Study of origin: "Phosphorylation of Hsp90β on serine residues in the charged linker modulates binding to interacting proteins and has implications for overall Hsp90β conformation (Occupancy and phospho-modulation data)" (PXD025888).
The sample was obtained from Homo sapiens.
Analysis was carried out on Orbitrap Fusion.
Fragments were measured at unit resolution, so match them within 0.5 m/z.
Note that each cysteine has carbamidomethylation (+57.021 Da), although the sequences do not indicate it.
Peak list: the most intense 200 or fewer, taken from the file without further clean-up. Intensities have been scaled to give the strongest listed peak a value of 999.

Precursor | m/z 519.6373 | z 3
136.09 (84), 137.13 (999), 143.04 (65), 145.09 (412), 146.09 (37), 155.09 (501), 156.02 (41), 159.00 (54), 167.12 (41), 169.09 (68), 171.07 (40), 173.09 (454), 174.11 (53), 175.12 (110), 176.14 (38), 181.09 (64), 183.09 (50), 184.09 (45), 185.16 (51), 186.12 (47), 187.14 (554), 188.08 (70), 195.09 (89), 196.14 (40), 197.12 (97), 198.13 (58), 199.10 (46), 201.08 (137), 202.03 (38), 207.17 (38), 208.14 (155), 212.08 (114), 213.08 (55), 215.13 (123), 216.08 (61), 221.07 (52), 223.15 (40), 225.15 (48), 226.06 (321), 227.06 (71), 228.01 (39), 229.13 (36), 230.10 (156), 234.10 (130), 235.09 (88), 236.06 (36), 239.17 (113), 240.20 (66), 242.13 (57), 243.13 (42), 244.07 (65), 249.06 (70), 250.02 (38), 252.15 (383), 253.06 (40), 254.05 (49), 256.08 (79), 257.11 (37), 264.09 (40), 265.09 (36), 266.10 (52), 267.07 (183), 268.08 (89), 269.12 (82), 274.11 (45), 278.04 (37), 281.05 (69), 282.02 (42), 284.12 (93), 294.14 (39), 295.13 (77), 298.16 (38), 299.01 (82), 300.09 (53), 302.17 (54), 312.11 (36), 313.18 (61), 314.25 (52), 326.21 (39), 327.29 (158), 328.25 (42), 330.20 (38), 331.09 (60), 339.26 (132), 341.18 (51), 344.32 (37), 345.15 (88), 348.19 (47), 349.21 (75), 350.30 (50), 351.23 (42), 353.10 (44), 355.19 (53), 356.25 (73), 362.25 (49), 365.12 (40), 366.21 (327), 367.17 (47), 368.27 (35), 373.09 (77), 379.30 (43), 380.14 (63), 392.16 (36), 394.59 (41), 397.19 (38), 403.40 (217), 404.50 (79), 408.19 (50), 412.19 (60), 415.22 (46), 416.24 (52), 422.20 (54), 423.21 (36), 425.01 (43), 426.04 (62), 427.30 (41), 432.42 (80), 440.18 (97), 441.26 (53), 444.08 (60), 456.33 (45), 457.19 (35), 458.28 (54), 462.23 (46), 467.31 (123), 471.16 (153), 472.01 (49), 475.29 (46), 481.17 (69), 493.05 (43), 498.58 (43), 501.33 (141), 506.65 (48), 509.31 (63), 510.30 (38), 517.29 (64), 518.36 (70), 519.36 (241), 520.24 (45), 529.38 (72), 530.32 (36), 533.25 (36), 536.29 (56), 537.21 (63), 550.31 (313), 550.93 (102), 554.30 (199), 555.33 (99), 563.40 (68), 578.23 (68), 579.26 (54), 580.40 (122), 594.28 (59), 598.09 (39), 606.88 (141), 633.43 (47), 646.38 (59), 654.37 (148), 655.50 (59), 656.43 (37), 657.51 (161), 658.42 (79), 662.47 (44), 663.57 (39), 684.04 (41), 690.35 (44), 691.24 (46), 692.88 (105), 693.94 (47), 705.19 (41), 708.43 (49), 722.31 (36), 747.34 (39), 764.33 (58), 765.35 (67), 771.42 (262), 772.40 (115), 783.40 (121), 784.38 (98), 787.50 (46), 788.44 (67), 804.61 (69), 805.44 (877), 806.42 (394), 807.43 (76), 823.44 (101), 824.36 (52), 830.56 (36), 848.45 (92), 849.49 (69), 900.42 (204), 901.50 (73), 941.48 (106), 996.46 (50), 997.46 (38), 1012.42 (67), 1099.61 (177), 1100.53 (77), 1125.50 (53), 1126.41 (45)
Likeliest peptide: ATATISAK[Label:13C(6)15N(2)]PQITNPK[Label:13C(6)15N(2)], almost certain, 99%
Modifications: a heavy SILAC label on K8 and a heavy SILAC label on K15; Chemical formula: C55[13C]12H117N15[15N]4O22; Calculated mass: 1555.8905 Da; Error: -0.2 ppm; Share of listed intensity explained: 37%; Bond coverage: 12 of 14; Protein: WW domain-binding protein 11 (WBP11, Q9Y2W2); Taxon: Homo sapiens
Peak labels: 155.09 -> y1 | 252.15 -> y2 | 366.21 -> y3 | 467.31 -> y4 | 580.40 -> y5 | 708.43 -> y6 | 805.44 -> y7 | 403.40 -> y7(2+) | 941.48 -> y8 | 471.16 -> y8(2+) | 1099.61 -> y10 | 550.31 -> y10(2+) | 606.88 -> y11(2+) | 657.51 -> y12(2+) | 173.09 -> b2 | 244.07 -> b3 | 345.15 -> b4 | 458.28 -> b5 | 137.13 -> y1-18 | 226.06 -> b3-18 | 440.18 -> b5-18 | 145.09 -> a2 | 234.10 -> y2-18 or y4(2+) | 692.88 -> y13(2+) or b14-18(2+) | 367.17 -> y3 isotope | 806.42 -> y7 isotope | 1100.53 -> y10 isotope